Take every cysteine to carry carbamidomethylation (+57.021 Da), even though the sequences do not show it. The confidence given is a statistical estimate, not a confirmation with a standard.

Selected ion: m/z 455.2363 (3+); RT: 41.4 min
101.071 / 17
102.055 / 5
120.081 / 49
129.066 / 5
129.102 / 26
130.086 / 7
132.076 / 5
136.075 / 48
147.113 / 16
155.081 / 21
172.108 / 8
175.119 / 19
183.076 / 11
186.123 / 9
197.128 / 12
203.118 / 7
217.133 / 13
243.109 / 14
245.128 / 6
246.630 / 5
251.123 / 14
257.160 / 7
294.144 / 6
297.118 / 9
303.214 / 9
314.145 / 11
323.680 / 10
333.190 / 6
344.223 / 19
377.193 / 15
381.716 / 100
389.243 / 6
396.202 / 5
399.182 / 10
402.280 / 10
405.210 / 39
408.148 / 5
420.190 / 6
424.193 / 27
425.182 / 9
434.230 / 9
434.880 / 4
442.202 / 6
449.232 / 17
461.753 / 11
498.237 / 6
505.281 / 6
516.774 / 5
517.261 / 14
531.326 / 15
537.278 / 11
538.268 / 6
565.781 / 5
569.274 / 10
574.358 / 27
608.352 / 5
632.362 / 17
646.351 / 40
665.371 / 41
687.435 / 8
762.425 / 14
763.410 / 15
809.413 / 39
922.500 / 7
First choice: QANQIYDEVKR
How sure: high
Elemental formula: C58H94N18O20 | Theoretical neutral mass: 1362.6892 Da | Matched intensity: 43% | Bond coverage: 8 of 10 | Order not fixed by the main ion series: Q1-N3
Peak identities: a1 = 101.071, imm. E = 102.055, imm. Y = 136.075, a2 = 172.108, y1 = 175.119, b2-NH3 = 183.076, NQ internal = 243.109, y4-H2O^2 = 257.160, b3-NH3 = 297.118, y2 = 303.214, b3 = 314.145, y5^2 = 323.680, y6-H2O^2 = 396.202, y3 = 402.280, y6^2 = 405.210, b4-H2O = 424.193, b4-NH3 = 425.182, b4 = 442.202, parent-H2O^3 = 449.232, y7^2 = 461.753, y8-H2O^2 = 516.774, y4 = 531.326, b5-H2O = 537.278, b5-NH3 = 538.268, y5 = 646.351, y6 = 809.413, y7 = 922.500

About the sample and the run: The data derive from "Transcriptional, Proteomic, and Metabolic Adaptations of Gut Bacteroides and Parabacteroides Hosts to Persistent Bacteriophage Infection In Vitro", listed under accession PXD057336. Protease for the digest: trypsin. Fragmentation by HCD; spectra measured on Orbitrap Exploris 480.